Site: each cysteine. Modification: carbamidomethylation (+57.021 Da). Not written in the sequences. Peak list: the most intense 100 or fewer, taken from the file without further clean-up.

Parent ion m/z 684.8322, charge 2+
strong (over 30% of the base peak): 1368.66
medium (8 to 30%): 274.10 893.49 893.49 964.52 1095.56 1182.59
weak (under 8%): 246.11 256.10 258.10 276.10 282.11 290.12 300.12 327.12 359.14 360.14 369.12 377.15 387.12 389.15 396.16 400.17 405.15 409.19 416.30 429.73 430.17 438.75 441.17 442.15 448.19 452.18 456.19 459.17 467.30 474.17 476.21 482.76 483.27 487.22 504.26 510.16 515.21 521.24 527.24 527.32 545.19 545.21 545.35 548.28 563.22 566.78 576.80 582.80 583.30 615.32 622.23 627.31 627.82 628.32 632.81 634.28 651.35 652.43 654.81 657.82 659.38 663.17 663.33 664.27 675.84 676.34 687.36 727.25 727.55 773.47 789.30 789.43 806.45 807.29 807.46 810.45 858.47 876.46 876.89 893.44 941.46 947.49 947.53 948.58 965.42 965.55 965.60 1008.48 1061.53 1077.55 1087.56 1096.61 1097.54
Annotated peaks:
mz,ion
416.30,y3+ +LKR
545.35,y4+ +E
659.38,y5+ +N
806.45,y6+ +F
893.49,y7+ +S
964.52,y8+ +A
482.76,y8++
1095.56,y9+ +M
548.28,y9++
1182.59,y10+ +S
627.31,y11++ +A
274.10,b3+ +DAS
405.15,b4+ +M
563.22,b6+ +AS
527.32,y4-H2O+
789.43,y6-NH3+
876.46,y7-NH3+
947.49,y8-NH3+
1077.55,y9-H2O+
582.80,y10-H2O++
256.10,b3-H2O+
545.19,b6-H2O+
807.29,b8-NH3+
246.11,a3+
675.84,precursor-H2O++
1368.66,precursor+
583.30,y10-H2O++ iso1
676.34,precursor-H2O++ iso1
807.46,y6+ iso1
Best match: DASMASFNELKR
Assignment confidence: 99%
Modifications: none; Formula: C57H93N17O20S; Calculated monoisotopic mass: 1367.6503 Da; Intensity explained: 68%; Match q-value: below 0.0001; Protein match: Thiol:disulfide interchange protein, hypothetical (BruAb1_1956, Q57AS4); Protein's organism: Brucella abortus; Measured neutral mass: 1367.650 Da; Stretches of unproven order: L10-R12

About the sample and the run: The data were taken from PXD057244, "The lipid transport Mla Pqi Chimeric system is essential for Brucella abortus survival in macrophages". The sample originates from Brucella abortus. Experimental condition: material: cell lysate; extract: Strep-tag affinity pull-down of MpcA (MagStrep XT beads). The digestion used trypsin. The experiment used timsTOF Pro as its mass spectrometer.